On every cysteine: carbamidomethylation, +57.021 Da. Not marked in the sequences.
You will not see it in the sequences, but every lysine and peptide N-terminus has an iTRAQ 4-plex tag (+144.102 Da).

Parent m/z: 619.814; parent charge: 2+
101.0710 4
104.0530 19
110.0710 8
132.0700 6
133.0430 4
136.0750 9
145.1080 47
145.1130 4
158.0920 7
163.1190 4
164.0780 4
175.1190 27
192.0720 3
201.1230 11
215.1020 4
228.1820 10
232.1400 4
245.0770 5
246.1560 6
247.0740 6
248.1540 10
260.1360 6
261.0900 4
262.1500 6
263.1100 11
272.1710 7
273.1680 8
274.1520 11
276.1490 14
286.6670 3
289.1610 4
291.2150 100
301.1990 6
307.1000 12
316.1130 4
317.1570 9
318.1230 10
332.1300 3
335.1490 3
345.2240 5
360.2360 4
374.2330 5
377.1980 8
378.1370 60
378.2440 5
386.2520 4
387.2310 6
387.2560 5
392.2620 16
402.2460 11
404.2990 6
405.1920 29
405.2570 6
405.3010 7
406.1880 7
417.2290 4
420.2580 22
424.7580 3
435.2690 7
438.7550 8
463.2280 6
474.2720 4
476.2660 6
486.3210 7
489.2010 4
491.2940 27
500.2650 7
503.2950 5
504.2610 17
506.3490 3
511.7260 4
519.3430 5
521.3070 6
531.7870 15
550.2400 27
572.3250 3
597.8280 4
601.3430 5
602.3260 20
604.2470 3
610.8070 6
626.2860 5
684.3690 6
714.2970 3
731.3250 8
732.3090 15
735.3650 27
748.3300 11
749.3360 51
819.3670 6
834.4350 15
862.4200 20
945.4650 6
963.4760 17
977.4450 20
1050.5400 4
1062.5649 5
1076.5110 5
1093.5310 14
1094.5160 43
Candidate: MEVDEAEK (very strong)
Elemental formula: C46[13C]6H87N11[15N]2O19S | Monoisotopic mass: 1237.6104 Da | Backbone bonds with an ion: 6 of 7 | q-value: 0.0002 | Protein: 26S proteasome non-ATPase regulatory subunit 1 (Psmd1, Q3TXS7) | Protein's organism: Mus musculus | Neutral mass: 1237.613 Da | Residues whose order the peaks leave open: D4-E5
What each peak is: 291.2150 is y1+ | 145.1080 is tag ion | 405.1920 is b2+ | 735.3650 is y5+ | 491.2940 is y3+ | 420.2580 is y2+ | 602.3260 is y4-H2O+ | 104.0530 is imm. M | 504.2610 is b3+ | 963.4760 is y7+ | 834.4350 is y6+ | 276.1490 is b1+ | 748.3300 is b5+ | 402.2460 is y2-H2O+ | 248.1540 is a1+ | 377.1980 is a2+ | 819.3670 is b6+ | 610.8070 is precursor-H2O++ | 476.2660 is a3+ | 945.4650 is y7-H2O+ | 474.2720 is y3-NH3+ | 316.1130 is internal DEA

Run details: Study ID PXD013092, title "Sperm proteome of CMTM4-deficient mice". Sampled organism(s): Mus musculus. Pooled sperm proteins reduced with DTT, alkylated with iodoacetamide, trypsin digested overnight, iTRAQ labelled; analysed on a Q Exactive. Recorded for this sample: material: sperm; itraq mix: Cmtm4 knockout and wild type. Peptides were generated by digestion with trypsin. Measurements were performed with Q Exactive as the instrument.